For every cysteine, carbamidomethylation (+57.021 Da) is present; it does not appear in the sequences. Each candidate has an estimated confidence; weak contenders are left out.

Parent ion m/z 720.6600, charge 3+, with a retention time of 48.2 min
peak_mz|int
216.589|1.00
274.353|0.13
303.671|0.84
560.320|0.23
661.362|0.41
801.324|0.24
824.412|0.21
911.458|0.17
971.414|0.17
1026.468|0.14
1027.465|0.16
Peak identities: 560.320 = y5+, 661.362 = y6+, 824.412 = y7+, 911.458 = y8+, 1026.468 = y9+, 801.324 = b7+, 971.414 = b9+, 1027.465 = y9+ isotope
Hits: {"HQTM[Oxidation]TADIGYDSYTASINR": "fairly confident, 90%"}
Calculated mass: 2158.9589 Da; Error: -0.4 ppm; Bonds covered: 7 of 18; From protein: Lipoprotein (IGS65_006560, A0AAX1K0W3); Taxon: Streptococcus mutans; Measured neutral mass: 2158.958 Da

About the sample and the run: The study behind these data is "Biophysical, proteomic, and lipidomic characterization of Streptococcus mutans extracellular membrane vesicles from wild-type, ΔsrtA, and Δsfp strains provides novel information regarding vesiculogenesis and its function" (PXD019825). The sample derives from Streptococcus mutans serotype C. Recorded for this sample: material: cytoplasmic membrane; medium: Terleckyj defined medium; genotype: wild type. Digestion of the proteins employed trypsin. Acquisition instrument: Q Exactive HF.